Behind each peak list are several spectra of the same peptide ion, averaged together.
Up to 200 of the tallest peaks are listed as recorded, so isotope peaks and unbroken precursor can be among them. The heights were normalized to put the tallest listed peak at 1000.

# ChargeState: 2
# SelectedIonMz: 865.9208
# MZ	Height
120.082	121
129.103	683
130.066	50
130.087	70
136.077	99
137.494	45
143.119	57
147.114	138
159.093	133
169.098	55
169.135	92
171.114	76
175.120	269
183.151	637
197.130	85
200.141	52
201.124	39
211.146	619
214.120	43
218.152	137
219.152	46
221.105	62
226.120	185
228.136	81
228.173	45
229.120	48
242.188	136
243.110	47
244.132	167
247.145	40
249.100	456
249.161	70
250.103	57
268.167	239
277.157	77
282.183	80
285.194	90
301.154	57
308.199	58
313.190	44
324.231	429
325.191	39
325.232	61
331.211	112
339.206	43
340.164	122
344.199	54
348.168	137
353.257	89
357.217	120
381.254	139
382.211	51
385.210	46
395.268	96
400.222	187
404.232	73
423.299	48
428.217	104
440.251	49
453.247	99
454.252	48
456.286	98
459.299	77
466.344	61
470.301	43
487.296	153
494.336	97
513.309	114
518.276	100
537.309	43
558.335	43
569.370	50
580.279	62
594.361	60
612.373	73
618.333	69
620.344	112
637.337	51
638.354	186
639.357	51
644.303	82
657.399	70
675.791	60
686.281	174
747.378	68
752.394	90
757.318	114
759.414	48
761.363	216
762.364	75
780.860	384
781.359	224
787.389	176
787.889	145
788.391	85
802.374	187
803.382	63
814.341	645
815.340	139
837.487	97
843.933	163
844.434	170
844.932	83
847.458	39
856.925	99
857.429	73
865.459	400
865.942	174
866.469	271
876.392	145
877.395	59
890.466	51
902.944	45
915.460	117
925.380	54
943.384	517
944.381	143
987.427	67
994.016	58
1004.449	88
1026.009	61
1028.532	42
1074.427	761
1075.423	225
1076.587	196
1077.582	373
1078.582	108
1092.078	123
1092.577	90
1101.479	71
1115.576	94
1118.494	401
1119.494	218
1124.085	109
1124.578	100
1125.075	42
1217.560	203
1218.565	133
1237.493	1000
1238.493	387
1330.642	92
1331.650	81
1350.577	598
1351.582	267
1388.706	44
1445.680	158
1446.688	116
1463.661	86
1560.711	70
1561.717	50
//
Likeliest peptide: LK(+43.99)DLVNQDGGENWAK
Estimated probability: 99%
PTMs: carboxylation on K2 | Theoretical neutral mass: 1729.8271 Da | Share of listed intensity explained: 19% | Organism: Escherichia coli | Order not fixed by the main ion series: L1-K2, G9-E11
Ion assignments:
m/z 147.11: y1
m/z 218.15: y2
m/z 404.23: y3
m/z 518.28: y4
m/z 761.36: y7
m/z 876.39: y8
m/z 1004.45: y9
m/z 1118.49: y10
m/z 1217.56: y11
m/z 1330.64: y12
m/z 1445.68: y13
m/z 129.10: y1-H2O
m/z 130.09: y1-NH3
m/z 200.14: y2-H2O
m/z 201.12: y2-NH3
m/z 987.43: y9-NH3
m/z 1101.48: y10-NH3
m/z 268.17: b2-H2O
m/z 856.93: p-H2O^2+
m/z 159.09: imm(W)
m/z 219.15: y2 isotope
m/z 762.36: y7 isotope
m/z 857.43: p-H2O^2+ isotope
m/z 877.40: y8 isotope
m/z 1119.49: y10 isotope
m/z 1218.57: y11 isotope
m/z 1331.65: y12 isotope
m/z 1446.69: y13 isotope

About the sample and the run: The specimen is from Escherichia coli. The technique used to fragment the peptides was HCD.